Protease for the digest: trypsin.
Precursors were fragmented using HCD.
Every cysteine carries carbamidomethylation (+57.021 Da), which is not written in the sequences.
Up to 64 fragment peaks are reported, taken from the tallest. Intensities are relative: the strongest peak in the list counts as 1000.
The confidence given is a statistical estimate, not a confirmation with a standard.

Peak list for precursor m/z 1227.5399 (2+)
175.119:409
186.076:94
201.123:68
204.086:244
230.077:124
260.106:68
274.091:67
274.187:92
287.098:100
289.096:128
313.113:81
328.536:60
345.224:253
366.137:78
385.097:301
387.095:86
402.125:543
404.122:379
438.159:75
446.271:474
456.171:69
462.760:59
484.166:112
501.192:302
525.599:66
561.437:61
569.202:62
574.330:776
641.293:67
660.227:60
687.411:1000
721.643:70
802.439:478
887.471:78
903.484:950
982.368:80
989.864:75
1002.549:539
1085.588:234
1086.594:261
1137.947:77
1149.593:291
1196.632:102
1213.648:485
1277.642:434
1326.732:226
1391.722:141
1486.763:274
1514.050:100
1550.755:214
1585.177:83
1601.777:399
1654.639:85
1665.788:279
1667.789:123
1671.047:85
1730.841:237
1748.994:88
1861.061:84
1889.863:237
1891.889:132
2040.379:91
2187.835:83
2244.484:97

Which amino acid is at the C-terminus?
Arginine [R].

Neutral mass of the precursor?
2453.065 Da, i.e. (m/z − 1.00728) × 2.

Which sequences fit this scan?
DNGDVCQDCIQM[Oxidation]VTDIQTAVR (99%)

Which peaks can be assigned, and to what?
175.119 y1
201.123 int VT
230.077 b2
260.106 int VC
274.187 y2
287.098 b3
289.096 int CQ
345.224 y3
385.097 b4-NH3
402.125 b4
404.122 int CQD
446.271 y4
484.166 b5-NH3
501.192 b5
574.330 y5
687.411 y6
802.439 y7
903.484 y8
1002.549 y9
1085.588 y10-CH4SO
1086.594 y10-CH4SO M+1
1149.593 y10
1213.648 y11-CH4SO
1277.642 y11
1326.732 y12-CH4SO
1486.763 y13-CH4SO
1550.755 y13
1665.788 y14

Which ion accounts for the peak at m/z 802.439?
Peak at m/z 802.439, assigned y7: the last 7 residues (DIQTAVR), charge 1+.